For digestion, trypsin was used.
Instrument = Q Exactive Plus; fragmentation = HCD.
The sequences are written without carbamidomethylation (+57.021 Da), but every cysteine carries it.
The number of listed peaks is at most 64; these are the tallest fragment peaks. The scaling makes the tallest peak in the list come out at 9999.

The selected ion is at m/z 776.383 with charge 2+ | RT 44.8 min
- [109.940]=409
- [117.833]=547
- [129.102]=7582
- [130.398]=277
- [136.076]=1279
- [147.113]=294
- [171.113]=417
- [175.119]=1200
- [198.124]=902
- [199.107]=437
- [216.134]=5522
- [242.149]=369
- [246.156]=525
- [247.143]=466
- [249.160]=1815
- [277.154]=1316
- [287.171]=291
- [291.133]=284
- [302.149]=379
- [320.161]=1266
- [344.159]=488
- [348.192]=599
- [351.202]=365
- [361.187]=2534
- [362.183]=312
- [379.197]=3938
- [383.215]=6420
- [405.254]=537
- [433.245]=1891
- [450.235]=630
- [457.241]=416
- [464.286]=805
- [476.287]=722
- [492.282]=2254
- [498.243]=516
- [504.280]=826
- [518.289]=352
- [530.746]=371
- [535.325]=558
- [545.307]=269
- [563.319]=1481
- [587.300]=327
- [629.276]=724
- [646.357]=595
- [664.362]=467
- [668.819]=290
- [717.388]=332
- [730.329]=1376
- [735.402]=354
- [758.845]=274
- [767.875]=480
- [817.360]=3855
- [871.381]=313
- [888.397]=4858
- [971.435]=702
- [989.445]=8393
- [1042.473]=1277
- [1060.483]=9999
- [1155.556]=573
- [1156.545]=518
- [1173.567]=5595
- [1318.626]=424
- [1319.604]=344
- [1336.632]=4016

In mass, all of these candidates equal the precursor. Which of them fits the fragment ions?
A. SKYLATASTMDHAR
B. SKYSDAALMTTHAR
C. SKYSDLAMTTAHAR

It is A, SKYLATASTMDHAR.

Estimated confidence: 0.99
Matched peaks: 136.076: imm(Y); 175.119: y(1); 198.124: b(2)-H2O; 199.107: b(2)-NH3; 216.134: b(2); 246.156: y(2); 249.160: int YL-CO; 277.154: int YL; 348.192: int YLA; 351.202: a(3); 361.187: b(3)-H2O; 379.197: b(3); 383.215: y(3); 464.286: a(4); 476.287: int KYLA; 492.282: b(4); 498.243: y(4); 530.746: y(10)^2; 535.325: a(5); 545.307: b(5)-H2O; 563.319: b(5); 629.276: y(5); 646.357: b(6)-H2O; 664.362: b(6); 668.819: y(12)^2; 717.388: b(7)-H2O; 730.329: y(6); 735.402: b(7); 767.875: parent-NH3^2; 817.360: y(7); 888.397: y(8); 971.435: y(9)-H2O; 989.445: y(9); 1042.473: y(10)-H2O; 1060.483: y(10); 1155.556: y(11)-H2O; 1156.545: y(11)-NH3; 1173.567: y(11); 1318.626: y(12)-H2O; 1319.604: y(12)-NH3; 1336.632: y(12)